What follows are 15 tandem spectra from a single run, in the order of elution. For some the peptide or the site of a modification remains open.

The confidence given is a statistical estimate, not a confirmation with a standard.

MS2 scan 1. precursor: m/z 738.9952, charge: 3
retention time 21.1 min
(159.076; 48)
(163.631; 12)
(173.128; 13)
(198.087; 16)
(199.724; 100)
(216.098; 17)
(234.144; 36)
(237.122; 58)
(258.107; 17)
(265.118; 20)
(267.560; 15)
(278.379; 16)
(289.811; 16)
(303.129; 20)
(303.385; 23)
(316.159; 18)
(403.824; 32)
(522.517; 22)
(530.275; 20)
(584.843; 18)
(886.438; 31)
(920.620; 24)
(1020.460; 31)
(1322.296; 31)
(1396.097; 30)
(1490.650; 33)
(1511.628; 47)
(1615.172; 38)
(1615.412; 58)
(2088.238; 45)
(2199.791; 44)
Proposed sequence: TGGSSNTVETNESC(cam)KDNSISK
Chance of being right: 60%
Marked peaks: [(234.144, "y2"), (159.076, "b2"), (216.098, "b3"), (303.129, "b4"), (1020.460, "y9-H2O"), (198.087, "b3-H2O")]

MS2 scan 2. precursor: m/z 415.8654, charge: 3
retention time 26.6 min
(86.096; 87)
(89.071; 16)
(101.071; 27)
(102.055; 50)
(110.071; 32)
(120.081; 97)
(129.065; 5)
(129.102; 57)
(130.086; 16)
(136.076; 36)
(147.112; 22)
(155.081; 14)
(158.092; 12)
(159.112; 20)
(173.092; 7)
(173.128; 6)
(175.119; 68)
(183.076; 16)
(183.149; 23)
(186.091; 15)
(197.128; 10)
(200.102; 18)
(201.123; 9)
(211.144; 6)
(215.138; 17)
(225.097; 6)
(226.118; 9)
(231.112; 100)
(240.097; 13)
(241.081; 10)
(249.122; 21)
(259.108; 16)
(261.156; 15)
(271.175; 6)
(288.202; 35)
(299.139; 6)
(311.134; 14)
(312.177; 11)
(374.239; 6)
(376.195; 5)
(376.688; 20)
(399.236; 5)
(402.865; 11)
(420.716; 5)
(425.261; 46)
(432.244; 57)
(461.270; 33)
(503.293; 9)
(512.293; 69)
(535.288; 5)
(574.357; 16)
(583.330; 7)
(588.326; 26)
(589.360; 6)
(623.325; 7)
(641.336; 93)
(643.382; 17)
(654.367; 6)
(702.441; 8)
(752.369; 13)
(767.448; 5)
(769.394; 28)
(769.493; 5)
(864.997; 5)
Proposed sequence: EFEAQESHIR
Chance of being right: 99%
Calculated mass: 1244.5786 Da; Bonds covered: 7 of 9; Protein: Stress-activated protein kinase JNK (A0A3Q0KT26)
Marked peaks: [(175.119, "y1"), (288.202, "y2"), (425.261, "y3"), (512.293, "y4"), (641.336, "y5"), (769.394, "y6"), (420.716, "y7^2"), (158.092, "y1-NH3"), (271.175, "y2-NH3"), (623.325, "y5-H2O"), (752.369, "y6-NH3"), (376.195, "y6-H2O^2"), (376.688, "y6-NH3^2"), (259.108, "b2-H2O"), (102.055, "a1"), (249.122, "a2"), (200.102, "int. AQ"), (225.097, "int. SH"), (86.096, "imm. L/I"), (101.071, "imm. Q"), (110.071, "imm. H"), (120.081, "imm. F")]

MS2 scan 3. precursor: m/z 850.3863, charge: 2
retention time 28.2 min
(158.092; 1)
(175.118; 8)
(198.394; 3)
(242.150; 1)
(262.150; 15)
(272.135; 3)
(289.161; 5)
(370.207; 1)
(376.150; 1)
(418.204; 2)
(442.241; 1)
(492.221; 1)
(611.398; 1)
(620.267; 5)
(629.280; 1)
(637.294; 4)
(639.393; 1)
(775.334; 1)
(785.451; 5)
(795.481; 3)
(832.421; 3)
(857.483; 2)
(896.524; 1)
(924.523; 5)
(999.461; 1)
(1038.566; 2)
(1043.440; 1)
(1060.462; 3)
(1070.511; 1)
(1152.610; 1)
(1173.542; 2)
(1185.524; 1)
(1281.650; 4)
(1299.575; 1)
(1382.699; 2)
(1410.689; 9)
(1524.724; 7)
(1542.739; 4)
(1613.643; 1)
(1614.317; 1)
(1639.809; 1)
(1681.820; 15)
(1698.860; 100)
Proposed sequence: ISAENDAEQLHNAC(cam)K
Chance of being right: 90%
Calculated mass: 1698.7631 Da; Bonds covered: 6 of 14
Marked peaks: [(492.221, "y4"), (629.280, "y5"), (999.461, "y8"), (1070.511, "y9"), (1185.524, "y10"), (1299.575, "y11")]
Another precursor seems to contribute: RLQQIGVENNEENR (2+), giving y1 175.118, y2 289.161, y3 418.204, b5 639.393, y6 775.334, b7 795.481, b8 924.523, b9 1038.566, y9 1060.462, b10 1152.610, y10 1173.542, b11 1281.650, b12 1410.689, y13 1542.739

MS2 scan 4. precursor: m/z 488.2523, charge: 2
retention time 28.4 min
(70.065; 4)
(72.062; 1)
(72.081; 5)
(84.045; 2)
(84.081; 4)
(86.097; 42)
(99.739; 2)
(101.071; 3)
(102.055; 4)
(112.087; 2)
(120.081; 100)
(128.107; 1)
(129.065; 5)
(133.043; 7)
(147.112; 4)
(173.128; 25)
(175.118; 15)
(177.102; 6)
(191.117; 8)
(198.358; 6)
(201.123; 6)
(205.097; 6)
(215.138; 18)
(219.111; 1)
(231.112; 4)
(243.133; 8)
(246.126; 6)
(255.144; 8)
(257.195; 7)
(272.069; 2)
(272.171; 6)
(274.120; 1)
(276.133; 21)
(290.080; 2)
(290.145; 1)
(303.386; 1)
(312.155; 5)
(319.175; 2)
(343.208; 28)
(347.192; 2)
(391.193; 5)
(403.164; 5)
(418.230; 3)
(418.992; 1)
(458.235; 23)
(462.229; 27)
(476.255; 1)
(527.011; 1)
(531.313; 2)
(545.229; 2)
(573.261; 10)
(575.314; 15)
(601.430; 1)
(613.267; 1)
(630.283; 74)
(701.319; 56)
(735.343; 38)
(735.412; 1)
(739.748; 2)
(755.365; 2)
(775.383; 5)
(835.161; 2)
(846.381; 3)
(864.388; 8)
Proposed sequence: TVEDIAAEK
Chance of being right: 90%
Calculated mass: 974.4920 Da; Bonds covered: 5 of 8; Protein: Sodium/potassium-transporting ATPase subunit alpha (G4VGA5)
Marked peaks: [(147.112, "y1"), (347.192, "y3"), (418.230, "y4"), (531.313, "y5"), (775.383, "y7"), (201.123, "b2"), (312.155, "b3-H2O"), (173.128, "a2"), (72.081, "imm. V"), (84.045, "imm. E-H2O"), (84.081, "imm. K-NH3"), (86.097, "imm. L/I"), (102.055, "imm. E")]
Another precursor seems to contribute: LEC(cam)IATDR (2+), giving y1 175.118, b2 243.133, y2 290.145, y3 391.193, b3 403.164, y4 462.229, y5 575.314, y6 735.343, y7 864.388

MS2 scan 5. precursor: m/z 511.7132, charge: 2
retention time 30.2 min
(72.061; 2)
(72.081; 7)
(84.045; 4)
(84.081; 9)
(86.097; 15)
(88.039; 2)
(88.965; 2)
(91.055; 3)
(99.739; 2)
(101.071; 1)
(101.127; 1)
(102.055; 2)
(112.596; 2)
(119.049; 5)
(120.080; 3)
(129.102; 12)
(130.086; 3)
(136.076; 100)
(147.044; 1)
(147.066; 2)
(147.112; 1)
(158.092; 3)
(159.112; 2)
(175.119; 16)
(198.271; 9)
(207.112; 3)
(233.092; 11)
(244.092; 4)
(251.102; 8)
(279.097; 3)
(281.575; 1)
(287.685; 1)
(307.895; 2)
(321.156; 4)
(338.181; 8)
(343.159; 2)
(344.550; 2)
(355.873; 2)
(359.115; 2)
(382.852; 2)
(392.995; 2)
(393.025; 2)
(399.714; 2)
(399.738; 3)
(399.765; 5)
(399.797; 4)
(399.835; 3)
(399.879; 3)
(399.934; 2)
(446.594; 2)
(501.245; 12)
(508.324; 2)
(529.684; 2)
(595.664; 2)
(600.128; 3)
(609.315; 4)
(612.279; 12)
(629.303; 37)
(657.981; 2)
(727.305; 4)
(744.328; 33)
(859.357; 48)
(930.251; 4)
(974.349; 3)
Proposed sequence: YDDQYYR
Chance of being right: 99%
Calculated mass: 1021.4141 Da; Bonds covered: 6 of 6; Protein: NADH dehydrogenase [ubiquinone] iron-sulfur protein 3, mitochondrial (A0A3Q0KJ51)
Marked peaks: [(175.119, "y1"), (338.181, "y2"), (501.245, "y3"), (629.303, "y4"), (744.328, "y5"), (859.357, "y6"), (279.097, "b2"), (158.092, "y1-NH3"), (321.156, "y2-NH3"), (612.279, "y4-NH3"), (727.305, "y5-NH3"), (251.102, "a2"), (244.092, "int. DQ"), (84.045, "imm. Q-NH3"), (88.039, "imm. D"), (101.071, "imm. Q"), (136.076, "imm. Y")]

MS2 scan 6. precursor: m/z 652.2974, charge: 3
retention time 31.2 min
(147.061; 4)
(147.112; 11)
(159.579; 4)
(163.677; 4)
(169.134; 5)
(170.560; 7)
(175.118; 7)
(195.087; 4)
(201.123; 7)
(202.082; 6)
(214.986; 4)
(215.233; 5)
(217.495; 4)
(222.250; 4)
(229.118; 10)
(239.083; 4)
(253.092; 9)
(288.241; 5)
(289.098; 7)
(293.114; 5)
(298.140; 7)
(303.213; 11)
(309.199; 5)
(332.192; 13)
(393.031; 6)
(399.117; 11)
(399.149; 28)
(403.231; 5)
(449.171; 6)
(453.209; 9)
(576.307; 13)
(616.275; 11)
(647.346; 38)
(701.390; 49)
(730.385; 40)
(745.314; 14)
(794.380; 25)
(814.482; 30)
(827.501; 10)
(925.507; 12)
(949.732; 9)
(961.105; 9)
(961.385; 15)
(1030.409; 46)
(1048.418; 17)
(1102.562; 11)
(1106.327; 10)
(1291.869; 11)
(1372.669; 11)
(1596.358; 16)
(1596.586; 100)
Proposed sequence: HDSLYESESIM(ox)AGTDRK
Chance of being right: 99%
Calculated mass: 1953.8738 Da; Bonds covered: 11 of 16
Marked peaks: [(147.112, "y1"), (303.213, "y2"), (576.307, "y5"), (647.346, "y6"), (794.380, "y7"), (253.092, "b2"), (453.209, "b4"), (616.275, "b5"), (745.314, "b6"), (961.385, "b8"), (1048.418, "b9"), (730.385, "y7-CH4SO"), (1030.409, "b9-H2O")]
Another precursor seems to contribute: NSC(cam)QIGQLAGQK (2+), giving b2 202.082, y3 332.192, y4 403.231, y7 701.390, y10 1102.562

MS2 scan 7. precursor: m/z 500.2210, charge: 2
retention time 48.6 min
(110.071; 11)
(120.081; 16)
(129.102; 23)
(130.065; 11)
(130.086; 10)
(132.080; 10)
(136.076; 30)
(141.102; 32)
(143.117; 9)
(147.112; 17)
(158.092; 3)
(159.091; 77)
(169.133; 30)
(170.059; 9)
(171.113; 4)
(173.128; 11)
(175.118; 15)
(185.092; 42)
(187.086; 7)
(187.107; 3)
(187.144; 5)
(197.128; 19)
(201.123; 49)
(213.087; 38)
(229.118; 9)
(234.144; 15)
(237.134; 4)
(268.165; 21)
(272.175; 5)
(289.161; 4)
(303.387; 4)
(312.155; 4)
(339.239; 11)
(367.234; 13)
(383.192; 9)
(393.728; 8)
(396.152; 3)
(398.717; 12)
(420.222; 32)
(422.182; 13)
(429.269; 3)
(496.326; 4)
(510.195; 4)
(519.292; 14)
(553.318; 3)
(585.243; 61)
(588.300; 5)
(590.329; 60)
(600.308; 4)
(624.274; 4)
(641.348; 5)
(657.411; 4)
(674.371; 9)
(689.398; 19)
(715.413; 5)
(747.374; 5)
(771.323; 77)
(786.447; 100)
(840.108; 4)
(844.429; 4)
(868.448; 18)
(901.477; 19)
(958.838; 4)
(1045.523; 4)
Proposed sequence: DLWYC(cam)SR
Chance of being right: 98%
Calculated mass: 998.4280 Da; Bonds covered: 4 of 6; Protein: Ubiquitin carboxyl-terminal hydrolase (A0A3Q0KLB4)
Marked peaks: [(175.118, "y1"), (422.182, "y3"), (585.243, "y4"), (771.323, "y5"), (229.118, "b2"), (158.092, "y1-NH3"), (201.123, "a2"), (136.076, "imm. Y"), (159.091, "imm. W")]

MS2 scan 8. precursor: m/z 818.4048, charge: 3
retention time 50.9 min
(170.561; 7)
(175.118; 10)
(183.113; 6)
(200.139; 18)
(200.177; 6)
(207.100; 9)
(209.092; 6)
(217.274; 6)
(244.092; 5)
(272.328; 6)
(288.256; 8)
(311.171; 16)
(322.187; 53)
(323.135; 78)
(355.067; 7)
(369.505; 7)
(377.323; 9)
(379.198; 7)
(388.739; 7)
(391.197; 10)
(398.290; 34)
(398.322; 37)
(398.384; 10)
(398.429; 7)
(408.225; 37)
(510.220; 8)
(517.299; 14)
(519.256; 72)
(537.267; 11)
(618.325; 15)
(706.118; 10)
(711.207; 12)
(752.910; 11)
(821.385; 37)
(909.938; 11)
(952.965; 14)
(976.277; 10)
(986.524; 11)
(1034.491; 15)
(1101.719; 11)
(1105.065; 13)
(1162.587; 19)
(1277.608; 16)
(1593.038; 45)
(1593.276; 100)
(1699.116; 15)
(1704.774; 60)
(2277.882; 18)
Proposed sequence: (pyro)-QPNITVLPSNEDKNVSGC(cam)PSSVK
Chance of being right: 90%
Calculated mass: 2452.1904 Da; Bonds covered: 9 of 22; Protein: Nuclear movement protein related (A0A3Q0KLF0)
Marked peaks: [(517.299, "y5"), (821.385, "y8"), (1034.491, "y10"), (1162.587, "y11"), (1277.608, "y12"), (1704.774, "y16"), (209.092, "b2"), (323.135, "b3"), (537.267, "b5"), (519.256, "b5-H2O"), (618.325, "b6-H2O")]

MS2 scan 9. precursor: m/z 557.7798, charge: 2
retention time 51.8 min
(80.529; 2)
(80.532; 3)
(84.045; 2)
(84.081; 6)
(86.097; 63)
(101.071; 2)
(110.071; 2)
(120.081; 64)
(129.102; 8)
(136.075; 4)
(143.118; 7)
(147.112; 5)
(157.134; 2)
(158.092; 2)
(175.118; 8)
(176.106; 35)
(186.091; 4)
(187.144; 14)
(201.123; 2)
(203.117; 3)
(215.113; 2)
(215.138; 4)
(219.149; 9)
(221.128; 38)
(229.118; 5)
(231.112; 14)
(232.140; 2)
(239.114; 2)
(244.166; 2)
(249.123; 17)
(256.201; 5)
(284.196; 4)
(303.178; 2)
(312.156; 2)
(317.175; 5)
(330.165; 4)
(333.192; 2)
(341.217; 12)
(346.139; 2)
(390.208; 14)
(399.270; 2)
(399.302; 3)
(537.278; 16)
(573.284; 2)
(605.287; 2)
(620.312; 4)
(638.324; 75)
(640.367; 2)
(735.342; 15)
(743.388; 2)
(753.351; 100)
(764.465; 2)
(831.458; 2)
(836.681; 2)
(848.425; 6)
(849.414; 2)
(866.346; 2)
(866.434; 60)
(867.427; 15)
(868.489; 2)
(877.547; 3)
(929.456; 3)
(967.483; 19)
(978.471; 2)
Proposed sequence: FTIDTFSAGR
Chance of being right: 99%
Calculated mass: 1113.5455 Da; Bonds covered: 9 of 9
Marked peaks: [(175.118, "y1"), (232.140, "y2"), (303.178, "y3"), (390.208, "y4"), (537.278, "y5"), (638.324, "y6"), (753.351, "y7"), (866.434, "y8"), (967.483, "y9"), (249.123, "b2"), (158.092, "y1-NH3"), (215.113, "y2-NH3"), (620.312, "y6-H2O"), (735.342, "y7-H2O"), (848.425, "y8-H2O"), (849.414, "y8-NH3"), (231.112, "b2-H2O"), (221.128, "a2"), (187.144, "int. TI-CO"), (201.123, "int. ID-CO"), (215.138, "int. TI"), (229.118, "int. ID"), (312.156, "int. TID-H2O"), (330.165, "int. TID"), (86.097, "imm. L/I"), (120.081, "imm. F")]

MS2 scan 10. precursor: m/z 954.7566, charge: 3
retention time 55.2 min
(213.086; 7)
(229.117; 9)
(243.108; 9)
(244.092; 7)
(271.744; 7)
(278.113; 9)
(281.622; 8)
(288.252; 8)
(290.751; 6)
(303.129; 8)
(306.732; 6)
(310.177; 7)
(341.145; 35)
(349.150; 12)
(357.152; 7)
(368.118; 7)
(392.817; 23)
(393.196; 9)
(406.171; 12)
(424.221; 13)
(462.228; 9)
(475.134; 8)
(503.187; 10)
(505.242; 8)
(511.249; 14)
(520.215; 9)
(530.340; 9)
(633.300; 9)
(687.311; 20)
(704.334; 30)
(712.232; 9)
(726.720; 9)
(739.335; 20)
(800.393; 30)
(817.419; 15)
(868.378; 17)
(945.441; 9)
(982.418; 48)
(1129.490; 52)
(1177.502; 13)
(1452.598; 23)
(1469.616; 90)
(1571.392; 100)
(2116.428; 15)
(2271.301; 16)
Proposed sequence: LNQNYAIIDSTC(cam)PDQFNENNSNYK
Chance of being right: 90%
Calculated mass: 2861.2563 Da; Bonds covered: 11 of 23; Protein: Putative tetraspanin-CD63 receptor (A0A3Q0KN99)
Marked peaks: [(310.177, "y2"), (424.221, "y3"), (511.249, "y4"), (739.335, "y6"), (868.378, "y7"), (982.418, "y8"), (1129.490, "y9"), (1469.616, "y12"), (633.300, "b5"), (704.334, "b6"), (817.419, "b7"), (1452.598, "y12-NH3"), (687.311, "b6-NH3"), (800.393, "b7-NH3"), (213.086, "int. PD"), (229.117, "int. ID"), (243.108, "int. NQ"), (244.092, "int. DQ"), (278.113, "int. NY"), (341.145, "int. PDQ"), (349.150, "int. NYA"), (357.152, "int. NQN"), (406.171, "int. QNY"), (520.215, "int. NQNY")]

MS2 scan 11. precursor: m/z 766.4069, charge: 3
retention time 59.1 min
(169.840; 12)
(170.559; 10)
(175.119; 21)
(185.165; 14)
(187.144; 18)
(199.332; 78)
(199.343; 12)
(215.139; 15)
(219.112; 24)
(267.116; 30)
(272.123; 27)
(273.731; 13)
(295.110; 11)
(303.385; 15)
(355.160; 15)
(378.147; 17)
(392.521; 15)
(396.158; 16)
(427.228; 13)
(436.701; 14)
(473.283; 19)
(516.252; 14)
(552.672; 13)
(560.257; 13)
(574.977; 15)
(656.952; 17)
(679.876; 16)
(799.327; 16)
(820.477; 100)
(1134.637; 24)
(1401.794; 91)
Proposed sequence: YMTLSTAQPGIGGTVPHLGIQR
Chance of being right: 90%
Calculated mass: 2296.1998 Da; Bonds covered: 7 of 21
Marked peaks: [(175.119, "y1"), (473.283, "y4"), (820.477, "y7"), (1134.637, "y11"), (1401.794, "y14"), (295.110, "b2"), (396.158, "b3"), (378.147, "b3-H2O"), (267.116, "a2"), (187.144, "int. TL-CO"), (215.139, "int. TL")]

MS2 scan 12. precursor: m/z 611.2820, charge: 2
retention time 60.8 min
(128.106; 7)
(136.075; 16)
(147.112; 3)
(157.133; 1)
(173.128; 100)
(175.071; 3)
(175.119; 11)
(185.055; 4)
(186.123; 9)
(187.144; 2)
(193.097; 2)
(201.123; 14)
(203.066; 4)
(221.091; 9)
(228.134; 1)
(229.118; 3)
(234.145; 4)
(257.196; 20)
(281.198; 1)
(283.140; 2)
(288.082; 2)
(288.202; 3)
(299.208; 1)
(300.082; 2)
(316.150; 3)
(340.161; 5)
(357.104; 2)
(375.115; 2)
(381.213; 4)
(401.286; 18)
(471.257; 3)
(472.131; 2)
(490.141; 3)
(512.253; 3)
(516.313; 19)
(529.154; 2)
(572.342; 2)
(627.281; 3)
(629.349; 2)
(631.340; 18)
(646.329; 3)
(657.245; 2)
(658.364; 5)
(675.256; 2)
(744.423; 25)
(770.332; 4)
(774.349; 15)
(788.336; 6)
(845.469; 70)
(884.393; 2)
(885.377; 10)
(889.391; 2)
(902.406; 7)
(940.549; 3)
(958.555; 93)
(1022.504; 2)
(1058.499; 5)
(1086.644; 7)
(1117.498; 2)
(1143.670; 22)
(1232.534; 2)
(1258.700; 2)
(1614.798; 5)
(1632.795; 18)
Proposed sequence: YGVQFDMFSK
Chance of being right: 90%
Calculated mass: 1220.5536 Da; Bonds covered: 9 of 9
Marked peaks: [(147.112, "y1"), (234.145, "y2"), (381.213, "y3"), (512.253, "y4"), (627.281, "y5"), (774.349, "y6"), (902.406, "y7"), (1058.499, "y9"), (221.091, "b2"), (884.393, "y7-H2O"), (885.377, "y7-NH3"), (193.097, "a2"), (136.075, "imm. Y")]
Another precursor seems to contribute: SIDSDGDGKLTLDDLIR (3+), giving y1 175.119, b2 201.123, y2 288.202, b3 316.150, y3 401.286, y4 516.313, y5 631.340, y6 744.423, y7 845.469, y8 958.555, y9 1086.644, y10 1143.670, y11 1258.700

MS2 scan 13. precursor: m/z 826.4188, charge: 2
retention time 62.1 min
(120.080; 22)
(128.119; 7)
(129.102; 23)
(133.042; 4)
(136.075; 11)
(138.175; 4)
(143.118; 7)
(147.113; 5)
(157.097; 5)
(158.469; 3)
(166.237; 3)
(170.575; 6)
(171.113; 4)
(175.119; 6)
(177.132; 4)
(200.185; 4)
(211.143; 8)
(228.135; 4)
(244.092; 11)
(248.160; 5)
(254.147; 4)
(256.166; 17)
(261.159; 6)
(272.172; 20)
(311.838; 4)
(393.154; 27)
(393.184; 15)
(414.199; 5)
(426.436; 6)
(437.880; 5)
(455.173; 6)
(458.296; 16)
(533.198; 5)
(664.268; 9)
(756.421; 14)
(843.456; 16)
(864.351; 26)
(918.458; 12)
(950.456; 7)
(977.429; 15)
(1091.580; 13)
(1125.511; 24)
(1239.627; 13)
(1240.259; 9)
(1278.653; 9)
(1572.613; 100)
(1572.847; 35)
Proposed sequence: GINEFTFSPSNPLTK
Chance of being right: 99%
Calculated mass: 1650.8253 Da; Bonds covered: 8 of 14; Protein: Solute carrier family 12 member 6 (A0A5K4F357)
Marked peaks: [(147.113, "y1"), (248.160, "y2"), (458.296, "y4"), (756.421, "y7"), (843.456, "y8"), (1091.580, "y10"), (171.113, "b2"), (414.199, "b4"), (129.102, "y1-H2O"), (143.118, "a2"), (120.080, "imm. F")]

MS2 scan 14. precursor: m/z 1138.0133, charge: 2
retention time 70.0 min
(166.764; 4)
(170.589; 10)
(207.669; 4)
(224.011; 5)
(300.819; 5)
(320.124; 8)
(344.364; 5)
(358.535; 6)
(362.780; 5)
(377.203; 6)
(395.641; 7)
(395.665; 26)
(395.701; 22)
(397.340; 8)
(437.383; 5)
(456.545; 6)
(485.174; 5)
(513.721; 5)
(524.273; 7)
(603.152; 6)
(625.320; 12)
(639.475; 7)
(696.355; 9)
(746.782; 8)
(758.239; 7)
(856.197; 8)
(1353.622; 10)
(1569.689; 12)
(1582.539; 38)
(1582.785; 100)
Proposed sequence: SSVGFDITDDDAENLATFTEK
Chance of being right: 90%
Calculated mass: 2274.0176 Da; Bonds covered: 6 of 20; Protein: Nucleolar protein 56 (G4VSA5)
Marked peaks: [(377.203, "y3"), (524.273, "y4"), (625.320, "y5"), (696.355, "y6"), (1353.622, "y12"), (1569.689, "y14")]

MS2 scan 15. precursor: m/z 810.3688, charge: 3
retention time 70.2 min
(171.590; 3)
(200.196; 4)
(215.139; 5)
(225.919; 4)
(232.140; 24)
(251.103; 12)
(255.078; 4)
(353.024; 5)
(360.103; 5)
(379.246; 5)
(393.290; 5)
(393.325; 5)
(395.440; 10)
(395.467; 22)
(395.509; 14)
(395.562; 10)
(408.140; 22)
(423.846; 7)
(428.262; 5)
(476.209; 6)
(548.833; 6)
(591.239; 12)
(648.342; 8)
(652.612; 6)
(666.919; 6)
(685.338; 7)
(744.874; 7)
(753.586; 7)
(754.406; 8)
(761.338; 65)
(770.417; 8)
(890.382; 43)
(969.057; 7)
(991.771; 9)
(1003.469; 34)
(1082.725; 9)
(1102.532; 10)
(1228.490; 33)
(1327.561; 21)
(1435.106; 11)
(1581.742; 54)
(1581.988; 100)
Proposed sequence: DYEIDGKDYEVVIEGLDEDGR
Chance of being right: 90%
Calculated mass: 2428.0918 Da; Bonds covered: 9 of 20
Marked peaks: [(232.140, "y2"), (476.209, "y4"), (591.239, "y5"), (761.338, "y7"), (890.382, "y8"), (1003.469, "y9"), (1102.532, "y10"), (408.140, "b3"), (1228.490, "b10"), (1327.561, "b11"), (251.103, "a2"), (360.103, "int. DED")]

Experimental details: Species sampled: Schistosoma mansoni. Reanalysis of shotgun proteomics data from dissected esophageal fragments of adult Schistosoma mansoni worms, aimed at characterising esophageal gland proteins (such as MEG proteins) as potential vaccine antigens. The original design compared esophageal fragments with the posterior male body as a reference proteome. The sample: material: esophageal fragment of adult worm; time: adult, 45 days after mouse infection. Digested with trypsin. Run on Q Exactive HF.